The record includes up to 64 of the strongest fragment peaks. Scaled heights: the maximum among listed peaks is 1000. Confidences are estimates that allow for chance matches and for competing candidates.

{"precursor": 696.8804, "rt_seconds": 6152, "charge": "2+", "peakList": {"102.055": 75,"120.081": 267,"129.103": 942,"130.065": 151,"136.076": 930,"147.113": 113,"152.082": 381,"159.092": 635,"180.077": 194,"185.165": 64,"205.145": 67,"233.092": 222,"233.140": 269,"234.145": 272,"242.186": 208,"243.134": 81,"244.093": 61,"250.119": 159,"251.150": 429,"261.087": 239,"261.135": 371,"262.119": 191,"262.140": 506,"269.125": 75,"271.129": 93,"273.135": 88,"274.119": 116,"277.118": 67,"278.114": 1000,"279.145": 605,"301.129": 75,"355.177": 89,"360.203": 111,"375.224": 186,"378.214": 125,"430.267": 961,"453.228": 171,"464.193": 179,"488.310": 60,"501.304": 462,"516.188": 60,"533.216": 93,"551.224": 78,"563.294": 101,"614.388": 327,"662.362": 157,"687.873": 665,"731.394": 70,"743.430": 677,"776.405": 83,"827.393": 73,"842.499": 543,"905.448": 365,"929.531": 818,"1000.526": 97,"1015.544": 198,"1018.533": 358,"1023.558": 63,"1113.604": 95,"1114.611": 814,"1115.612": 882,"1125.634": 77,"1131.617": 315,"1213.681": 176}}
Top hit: [Acetyl]-HVVNAVNEILKD (confidence 0.65)
Annotation: {"102.055": "imm E", "152.082": "a1", "180.077": "b1", "251.150": "a2", "261.135": "b2-H2O", "262.140": "y2", "279.145": "b2", "360.203": "b3-H2O", "375.224": "y3", "378.214": "b3", "453.228": "b8^2+", "488.310": "y4", "563.294": "b5", "662.362": "b6", "687.873": "precursor-H2O^2+", "731.394": "y6", "776.405": "b7", "905.448": "b8", "1000.526": "b9-H2O", "1015.544": "y9", "1018.533": "b9", "1113.604": "b10-H2O", "1114.611": "y10", "1115.612": "y10 iso1", "1131.617": "b10", "1213.681": "y11"}

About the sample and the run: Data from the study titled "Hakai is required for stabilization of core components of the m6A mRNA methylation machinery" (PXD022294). Species: Drosophila melanogaster. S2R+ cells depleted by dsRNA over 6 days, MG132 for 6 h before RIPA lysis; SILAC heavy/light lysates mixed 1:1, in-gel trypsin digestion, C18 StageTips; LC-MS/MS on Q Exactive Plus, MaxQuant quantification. The peptides result from digestion with trypsin. Instrument: Q Exactive Plus, HCD.